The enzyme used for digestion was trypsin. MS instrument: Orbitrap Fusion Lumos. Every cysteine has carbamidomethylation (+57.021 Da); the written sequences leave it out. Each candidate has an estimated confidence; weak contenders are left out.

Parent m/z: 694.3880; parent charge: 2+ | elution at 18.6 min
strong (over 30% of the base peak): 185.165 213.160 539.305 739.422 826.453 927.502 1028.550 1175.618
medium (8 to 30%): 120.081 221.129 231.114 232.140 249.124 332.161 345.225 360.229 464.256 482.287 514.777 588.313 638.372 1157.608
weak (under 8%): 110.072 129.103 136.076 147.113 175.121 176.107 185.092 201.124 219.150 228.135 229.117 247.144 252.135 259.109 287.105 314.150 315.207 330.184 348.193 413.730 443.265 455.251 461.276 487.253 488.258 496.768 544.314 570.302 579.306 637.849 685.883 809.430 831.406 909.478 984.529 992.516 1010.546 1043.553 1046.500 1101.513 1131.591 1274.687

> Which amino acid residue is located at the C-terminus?
The residue is arginine (R).

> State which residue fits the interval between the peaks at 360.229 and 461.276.
The gap amounts to 101.047; the matching residue is threonine (T) at residue mass 101.048.

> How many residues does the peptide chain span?
13 residues.

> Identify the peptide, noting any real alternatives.
IVFTTSTVGHIGR
Confidence: confident, 99%

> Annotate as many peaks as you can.
1175.618 → y11
185.165 → a2
927.502 → y9
213.160 → b2
826.453 → y8
1028.550 → y10
539.305 → y5
739.422 → y7
638.372 → y6
120.081 → imm. F
588.313 → y11++
232.140 → y2
221.129 → internal FT-CO
514.777 → y10++
249.124 → internal FT
360.229 → b3
482.287 → y4
464.256 → y9++
345.225 → y3
1157.608 → y11-H2O
231.114 → internal FT-H2O
175.121 → y1
579.306 → y11-H2O++
1274.687 → y12
247.144 → internal VF
110.072 → imm. H
219.150 → internal VF-CO
1010.546 → y10-H2O
544.314 → b5-H2O
201.124 → internal TV
413.730 → y8++
637.849 → y12++
461.276 → b4
443.265 → b4-H2O
455.251 → y9-H2O++
330.184 → internal VFT-H2O
348.193 → internal VFT
1043.553 → b10
809.430 → y8-NH3

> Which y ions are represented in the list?
y1, y2, y3, y4, y5, y6, y7, y8, y9, y10, y11 and y12.

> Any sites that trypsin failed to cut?
Zero.

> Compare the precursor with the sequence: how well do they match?
m/z (calc) = 694.3883; error = -0.4 ppm.

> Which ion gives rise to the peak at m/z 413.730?
The identity of the m/z 413.730 peak is y8++: the last 8 residues (STVGHIGR), charge 2+.